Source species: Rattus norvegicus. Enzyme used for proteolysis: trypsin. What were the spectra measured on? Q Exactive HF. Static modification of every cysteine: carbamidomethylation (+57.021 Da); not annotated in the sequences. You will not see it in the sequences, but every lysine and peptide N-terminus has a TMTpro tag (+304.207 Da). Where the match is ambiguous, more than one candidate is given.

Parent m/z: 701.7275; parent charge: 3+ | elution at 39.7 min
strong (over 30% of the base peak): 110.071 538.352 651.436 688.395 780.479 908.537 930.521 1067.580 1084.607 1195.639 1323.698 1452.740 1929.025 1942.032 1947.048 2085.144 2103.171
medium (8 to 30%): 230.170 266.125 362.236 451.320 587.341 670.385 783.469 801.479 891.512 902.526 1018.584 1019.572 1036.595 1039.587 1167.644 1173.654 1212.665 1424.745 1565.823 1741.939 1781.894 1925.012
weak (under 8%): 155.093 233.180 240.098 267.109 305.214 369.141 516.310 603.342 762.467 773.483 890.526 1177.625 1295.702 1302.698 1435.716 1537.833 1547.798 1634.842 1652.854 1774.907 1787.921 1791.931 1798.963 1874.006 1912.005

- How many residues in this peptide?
  Its length is 14 residues.

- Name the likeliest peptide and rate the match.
  GPGATLEHQQEISK
Match probability: 0.99

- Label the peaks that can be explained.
  451.320 → y1
538.352 → y2
651.436 → y3
780.479 → y4
908.537 → y5
1036.595 → y6
1173.654 → y7
1302.698 → y8
1741.939 → y13
362.236 → b1
516.310 → b3
587.341 → b4
688.395 → b5
801.479 → b6
930.521 → b7
1067.580 → b8
1195.639 → b9
1323.698 → b10
1452.740 → b11
1565.823 → b12
1652.854 → b13
762.467 → y4-H2O
890.526 → y5-H2O
891.512 → y5-NH3
1018.584 → y6-H2O
1019.572 → y6-NH3
670.385 → b5-H2O
783.469 → b6-H2O
1177.625 → b9-H2O
1435.716 → b11-NH3
1634.842 → b13-H2O
773.483 → a6
902.526 → a7
1039.587 → a8
1167.644 → a9
1295.702 → a10
1424.745 → a11
1537.833 → a12
2103.171 → p
266.125 → HQ internal
267.109 → EH internal
110.071 → imm. H
305.214 → intact tag

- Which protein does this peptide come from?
  Serine/threonine-protein kinase MRCK beta (Cdc42bpb, Q7TT49), residues 672 to 685.

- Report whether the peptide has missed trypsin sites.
  None present.

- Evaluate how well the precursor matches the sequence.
  Computed m/z 701.7278, giving -0.5 ppm error.